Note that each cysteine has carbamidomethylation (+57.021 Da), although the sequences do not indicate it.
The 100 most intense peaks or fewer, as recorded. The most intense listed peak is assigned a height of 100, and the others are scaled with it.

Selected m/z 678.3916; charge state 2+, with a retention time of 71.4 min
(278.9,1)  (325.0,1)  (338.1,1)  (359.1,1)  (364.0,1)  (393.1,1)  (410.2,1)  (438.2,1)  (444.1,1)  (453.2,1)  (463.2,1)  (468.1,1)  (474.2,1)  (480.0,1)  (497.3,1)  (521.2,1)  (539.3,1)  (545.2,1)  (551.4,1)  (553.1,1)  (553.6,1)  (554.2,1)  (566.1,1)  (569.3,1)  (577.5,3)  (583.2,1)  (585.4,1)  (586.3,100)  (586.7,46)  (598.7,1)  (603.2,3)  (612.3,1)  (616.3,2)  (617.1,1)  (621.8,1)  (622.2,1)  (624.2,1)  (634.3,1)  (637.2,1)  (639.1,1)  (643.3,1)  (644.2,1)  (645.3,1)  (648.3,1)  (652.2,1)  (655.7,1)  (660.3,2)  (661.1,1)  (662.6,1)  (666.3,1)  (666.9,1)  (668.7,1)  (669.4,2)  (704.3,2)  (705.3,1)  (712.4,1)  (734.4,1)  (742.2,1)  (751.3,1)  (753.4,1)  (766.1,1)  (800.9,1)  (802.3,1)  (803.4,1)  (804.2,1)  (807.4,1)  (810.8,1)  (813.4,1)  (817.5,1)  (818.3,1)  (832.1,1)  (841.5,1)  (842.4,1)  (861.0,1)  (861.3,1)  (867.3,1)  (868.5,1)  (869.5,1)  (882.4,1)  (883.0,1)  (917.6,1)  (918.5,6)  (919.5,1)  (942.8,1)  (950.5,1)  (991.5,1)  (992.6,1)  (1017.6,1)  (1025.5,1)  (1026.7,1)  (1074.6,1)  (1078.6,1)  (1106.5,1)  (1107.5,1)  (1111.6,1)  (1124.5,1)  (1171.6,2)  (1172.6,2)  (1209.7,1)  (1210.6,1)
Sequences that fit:
1. LAPGVTLTEDLVK - 99%
Mods: none; Precursor error: -1.6 ppm; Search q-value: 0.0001; Observed mass: 1354.769 Da; Order not fixed by the main ion series: L1-A2, P3-V5, T6-L7, E9-K13
Matched peaks: 577.5 is y11-H2O++, 586.7 is y11++, 603.2 is y5, 669.4 is precursor-H2O++, 704.3 is y6, 705.3 is y6 isotope, 918.5 is y8, 919.5 is y8 isotope, 1171.6 is y11, 1172.6 is y11 isotope

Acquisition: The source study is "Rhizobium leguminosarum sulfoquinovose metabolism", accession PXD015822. Organism of origin: Rhizobium cf. leguminosarum. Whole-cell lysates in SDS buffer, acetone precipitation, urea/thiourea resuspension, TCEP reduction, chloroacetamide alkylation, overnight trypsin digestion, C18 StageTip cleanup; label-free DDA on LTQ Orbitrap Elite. Experimental condition: material: whole cell lysate; treatment: sulfoquinovose. The proteins had been digested by trypsin. Instrument used: LTQ Orbitrap Elite. Fragmentation used: CID. MS2 resolution: low (0.5 m/z tolerance).